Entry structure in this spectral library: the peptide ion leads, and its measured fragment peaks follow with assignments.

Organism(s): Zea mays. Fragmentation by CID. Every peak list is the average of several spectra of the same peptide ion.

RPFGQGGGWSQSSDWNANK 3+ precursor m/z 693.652
442.207; 71,
446.227; 116 (y4),
458.226; 188,
472.229; 143 (b9^2),
472.724; 67 (b9^2+i),
475.268; 83,
483.209; 68,
507.233; 112 (b10-NH3^2),
507.721; 83,
515.739; 218 (b10^2),
525.233; 97 (y9^2),
559.731; 114 (y10-H2O^2),
562.255; 68,
570.758; 96 (b11-H2O^2),
571.251; 67 (b11-NH3^2),
579.768; 125 (b11^2),
580.268; 167 (b11^2+i),
586.301; 83 (b5),
596.285; 67,
605.765; 78,
609.787; 67,
614.778; 94 (b12-NH3^2),
623.281; 186 (b12^2),
629.964; 67,
632.304; 187 (y5),
643.320; 174 (b6),
648.789; 86,
657.786; 106 (b13-H2O^2),
659.302; 88,
666.807; 73 (b13^2),
669.625; 73,
681.964; 160,
682.307; 77,
687.640; 255 (parent-H2O^3),
689.301; 86,
695.371; 68,
700.352; 165 (b7),
747.333; 245 (y6),
756.385; 74,
757.366; 709 (b8),
828.918; 100,
834.364; 593 (y7),
835.357; 257 (y7+i),
836.346; 87,
863.942; 80,
883.406; 124,
884.389; 73,
902.415; 176,
903.389; 108 (y8-H2O),
904.368; 144 (y8-NH3),
910.392; 92,
915.438; 110 (a9),
921.394; 1000 (y8),
924.418; 67,
943.430; 237 (b9),
944.444; 281 (b9+i),
966.925; 96 (b18^2),
967.400; 70,
1030.472; 138 (b10),
1032.431; 258 (y9-NH3),
1049.450; 120 (y9),
1118.476; 80 (y10-H2O),
1119.463; 87 (y10-NH3),
1136.478; 182 (y10)
Confidence in the match: very high, 99%

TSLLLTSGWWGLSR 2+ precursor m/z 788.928
262.146; 60 (y2),
284.155; 289 (b3-H2O),
302.166; 255 (b3),
314.199; 27 (SLL internal),
370.225; 43,
387.253; 113 (a4),
397.238; 90 (b4-H2O),
415.248; 434 (b4),
432.249; 174 (y4),
480.275; 29,
492.309; 36,
498.284; 51,
500.334; 91,
502.278; 22,
510.321; 136 (b5-H2O),
516.294; 52,
529.333; 68,
567.302; 34,
581.794; 33 (y10^2),
582.295; 41 (y10^2+i),
585.313; 54,
593.355; 58,
601.379; 41 (a6),
611.367; 119 (b6-H2O),
618.326; 297 (y5),
629.331; 49 (y11-H2O^2),
629.378; 101 (b6),
638.340; 41 (y11^2),
680.389; 34,
694.882; 46 (y12^2),
698.396; 93 (b7-H2O),
716.403; 50 (b7),
755.417; 42 (b8-H2O),
770.909; 39,
779.910; 98 (parent-H2O^2),
780.410; 116 (parent-NH3^2),
790.877; 53,
804.401; 208 (y6),
861.425; 533 (y7),
864.554; 49,
931.514; 36 (a9),
948.456; 607 (y8),
959.510; 32 (b9),
1005.476; 22,
1031.494; 40 (y9-H2O),
1049.501; 1000 (y9),
1144.576; 46 (y10-H2O),
1148.587; 73,
1162.585; 517 (y10),
1275.671; 128 (y11)
Confidence in the match: very high, 99%